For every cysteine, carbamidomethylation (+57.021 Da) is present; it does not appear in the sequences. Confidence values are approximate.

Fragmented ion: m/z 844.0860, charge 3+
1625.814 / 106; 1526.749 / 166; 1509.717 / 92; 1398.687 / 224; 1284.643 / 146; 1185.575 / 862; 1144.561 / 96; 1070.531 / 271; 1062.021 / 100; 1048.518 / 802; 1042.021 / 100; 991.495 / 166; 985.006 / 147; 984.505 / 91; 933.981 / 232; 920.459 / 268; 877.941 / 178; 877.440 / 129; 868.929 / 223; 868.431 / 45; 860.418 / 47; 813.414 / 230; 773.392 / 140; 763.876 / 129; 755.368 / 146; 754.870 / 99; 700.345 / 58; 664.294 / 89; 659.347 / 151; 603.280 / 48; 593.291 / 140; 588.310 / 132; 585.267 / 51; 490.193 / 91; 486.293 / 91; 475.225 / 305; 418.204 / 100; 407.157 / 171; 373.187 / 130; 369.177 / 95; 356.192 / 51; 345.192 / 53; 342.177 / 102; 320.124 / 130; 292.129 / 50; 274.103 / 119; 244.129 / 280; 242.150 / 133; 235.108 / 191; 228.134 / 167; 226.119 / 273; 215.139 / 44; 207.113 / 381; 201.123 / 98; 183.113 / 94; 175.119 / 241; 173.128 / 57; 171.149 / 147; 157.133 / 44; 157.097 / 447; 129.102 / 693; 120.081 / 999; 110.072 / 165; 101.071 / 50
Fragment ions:
y1 175.119
y4 418.204
y5 475.225
y6 588.310
y7 659.347
y8 773.392
y9 920.459
y10 991.495
y11 1048.518
y12 1185.575
y12²⁺ 593.291
y13 1284.643
y14 1398.687
y15 1526.749
y15²⁺ 763.876
y16 1625.814
y16²⁺ 813.414
y17²⁺ 877.440
y18²⁺ 933.981
y19²⁺ 984.505
y20²⁺ 1042.021
y21²⁺ 1070.531
b1 157.097
b2 244.129
b6 664.294
y15-NH3 1509.717
y15-H2O²⁺ 754.870
y17-H2O²⁺ 868.431
y17-NH3²⁺ 868.929
y21-NH3²⁺ 1062.021
b2-H2O 226.119
b3-H2O 373.187
a1 129.102
int. SF-CO 207.113
int. TL 215.139
int. QV 228.134
int. SF 235.108
int. LQ 242.150
int. GDT 274.103
int. SFG 292.129
int. FGD 320.124
int. VQN 342.177
int. QVQ 356.192
int. SFGD 407.157
imm(Q) 101.071
imm(H) 110.072
imm(F) 120.081
y15-H2O²⁺ 13C 755.368
y17²⁺ 13C 877.941
y19²⁺ 13C 985.006
Top candidate: (carb)-LSFGDTLQVQNVHGAFNALGGADR
Confidence in the match: good
PTMs: carbamylation on the N-terminus | Monoisotopic mass: 2529.2360 Da | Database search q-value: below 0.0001 | Precursor neutral mass: 2529.236 Da

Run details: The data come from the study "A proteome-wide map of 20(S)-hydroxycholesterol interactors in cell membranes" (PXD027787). Sample source (organism): Mus musculus. The sample: strain: NIH3T3; material: cell lysate; extract: biotinylated 20(S)-hydroxycholesterol probe pulldown. Peptides were produced with trypsin as the protease. Peptides were fragmented with HCD.